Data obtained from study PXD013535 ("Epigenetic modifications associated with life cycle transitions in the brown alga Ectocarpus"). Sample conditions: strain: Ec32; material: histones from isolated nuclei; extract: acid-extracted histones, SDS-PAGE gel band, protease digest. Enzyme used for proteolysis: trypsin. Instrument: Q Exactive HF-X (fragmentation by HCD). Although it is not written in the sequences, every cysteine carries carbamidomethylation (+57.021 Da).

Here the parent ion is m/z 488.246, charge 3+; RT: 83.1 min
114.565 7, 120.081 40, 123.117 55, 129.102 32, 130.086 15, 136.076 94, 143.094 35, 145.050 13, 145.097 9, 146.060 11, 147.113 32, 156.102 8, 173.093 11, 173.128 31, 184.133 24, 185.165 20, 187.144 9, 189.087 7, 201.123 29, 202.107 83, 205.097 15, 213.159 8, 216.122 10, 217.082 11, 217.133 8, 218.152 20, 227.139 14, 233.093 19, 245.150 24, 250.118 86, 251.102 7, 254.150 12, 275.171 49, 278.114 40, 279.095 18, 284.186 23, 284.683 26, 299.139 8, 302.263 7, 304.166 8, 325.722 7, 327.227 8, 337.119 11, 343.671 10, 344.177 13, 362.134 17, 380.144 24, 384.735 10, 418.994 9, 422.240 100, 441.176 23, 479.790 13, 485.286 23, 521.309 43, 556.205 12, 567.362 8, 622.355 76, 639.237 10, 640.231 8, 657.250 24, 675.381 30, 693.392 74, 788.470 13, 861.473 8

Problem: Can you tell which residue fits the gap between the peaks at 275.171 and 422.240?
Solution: Gap of 147.069 observed, consistent with residue mass 147.068 for phenylalanine (F).

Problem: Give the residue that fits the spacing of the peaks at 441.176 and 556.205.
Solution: Delta = 115.029; match: aspartate (D) (residue mass 115.027).

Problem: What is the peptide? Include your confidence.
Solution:
* NYYDTLATVFGAK (confidence 99%)

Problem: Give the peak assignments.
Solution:
120.081  F immonium
129.102  y(1)-H2O+
130.086  y(1)-NH3+
136.076  Y immonium
145.097  internal AT-CO
147.113  y(1)+
173.093  internal AT
189.087  internal DT-CO
201.123  y(2)-NH3+
205.097  internal FG
217.082  internal DT
218.152  y(2)+
250.118  a(2)+
251.102  internal YD-CO
275.171  y(3)+
278.114  b(2)+
279.095  internal YD
304.166  internal VFG
362.134  internal YDT-H2O
380.144  internal YDT
422.240  y(4)+
441.176  b(3)+
521.309  y(5)+
556.205  b(4)+
622.355  y(6)+
639.237  b(5)-H2O+
640.231  b(5)-NH3+
657.250  b(5)+
675.381  y(7)-H2O+
693.392  y(7)+
788.470  y(8)-H2O+

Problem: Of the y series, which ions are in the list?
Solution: y1, y2, y3, y4, y5, y6 and y7.

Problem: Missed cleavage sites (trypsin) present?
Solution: It has none.

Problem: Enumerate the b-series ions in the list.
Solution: b2, b3, b4 and b5.